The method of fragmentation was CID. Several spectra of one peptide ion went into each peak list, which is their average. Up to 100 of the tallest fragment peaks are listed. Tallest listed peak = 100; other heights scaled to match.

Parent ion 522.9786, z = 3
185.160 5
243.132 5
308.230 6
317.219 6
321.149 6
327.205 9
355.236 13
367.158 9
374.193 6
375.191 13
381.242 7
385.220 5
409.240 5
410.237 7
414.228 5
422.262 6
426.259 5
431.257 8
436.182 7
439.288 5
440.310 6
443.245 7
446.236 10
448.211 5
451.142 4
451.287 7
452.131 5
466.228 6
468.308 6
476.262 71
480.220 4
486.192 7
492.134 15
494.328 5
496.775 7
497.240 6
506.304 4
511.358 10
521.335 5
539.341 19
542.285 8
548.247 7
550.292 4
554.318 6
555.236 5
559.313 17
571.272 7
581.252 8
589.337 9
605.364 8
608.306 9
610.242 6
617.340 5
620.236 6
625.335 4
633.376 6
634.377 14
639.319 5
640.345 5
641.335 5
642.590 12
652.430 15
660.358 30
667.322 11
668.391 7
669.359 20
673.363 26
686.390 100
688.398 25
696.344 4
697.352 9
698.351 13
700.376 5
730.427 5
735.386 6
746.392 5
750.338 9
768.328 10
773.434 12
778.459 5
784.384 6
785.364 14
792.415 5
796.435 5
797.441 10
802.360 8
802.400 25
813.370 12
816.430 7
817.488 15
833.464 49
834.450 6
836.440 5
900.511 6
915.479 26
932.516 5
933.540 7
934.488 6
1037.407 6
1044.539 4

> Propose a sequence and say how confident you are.
QLILAILENQNLGK, 0.99

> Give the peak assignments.
317.22 y(3) | 355.24 b(3) | 414.23 y(4)-NH3 | 431.26 y(4) | 451.29 b(4)-NH3 | 468.31 b(4) | 486.19 int(ENQN) | 511.36 a(5) | 521.34 b(5)-H2O | 539.34 b(5) | 542.29 y(5)-NH3 | 550.29 y(10)++ | 559.31 y(5) | 652.43 b(6) | 673.36 y(6) | 784.38 y(7)-H2O | 785.36 y(7)-NH3 | 802.40 y(7) | 915.48 y(8)

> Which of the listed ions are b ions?
b3, b4, b5 and b6.